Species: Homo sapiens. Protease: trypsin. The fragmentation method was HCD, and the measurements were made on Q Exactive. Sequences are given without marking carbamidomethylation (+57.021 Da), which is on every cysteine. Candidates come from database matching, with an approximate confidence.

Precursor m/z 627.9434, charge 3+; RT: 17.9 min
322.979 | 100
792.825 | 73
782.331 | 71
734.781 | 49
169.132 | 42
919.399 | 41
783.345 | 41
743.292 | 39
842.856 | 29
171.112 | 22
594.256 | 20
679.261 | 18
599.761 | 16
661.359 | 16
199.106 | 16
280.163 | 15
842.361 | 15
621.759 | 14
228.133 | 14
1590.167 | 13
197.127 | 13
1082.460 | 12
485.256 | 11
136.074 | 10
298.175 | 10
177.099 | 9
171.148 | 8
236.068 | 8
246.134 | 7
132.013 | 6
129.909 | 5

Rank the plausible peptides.
TPVVQDCYHGDGQSYR [0.99]

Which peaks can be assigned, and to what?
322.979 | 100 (?)
792.825 | 73 (y13++)
782.331 | 71 (?)
734.781 | 49 (y12-NH3++)
169.132 | 42 (internal PV-CO)
919.399 | 41 (y8)
783.345 | 41 (?)
743.292 | 39 (y12++)
842.856 | 29 (y14++ M+1)
171.112 | 22 (a2)
594.256 | 20 (y15+++)
679.261 | 18 (y11++)
599.761 | 16 (?)
661.359 | 16 (?)
199.106 | 16 (b2)
280.163 | 15 (b3-H2O)
842.361 | 15 (y14++)
621.759 | 14 (?)
228.133 | 14 (internal VQ)
1590.167 | 13 (?)
197.127 | 13 (internal PV)
1082.460 | 12 (y9)
485.256 | 11 (?)
136.074 | 10 (immonium Y)
298.175 | 10 (b3)
177.099 | 9 (?)
171.148 | 8 (?)
236.068 | 8 (?)
246.134 | 7 (?)
132.013 | 6 (?)
129.909 | 5 (?)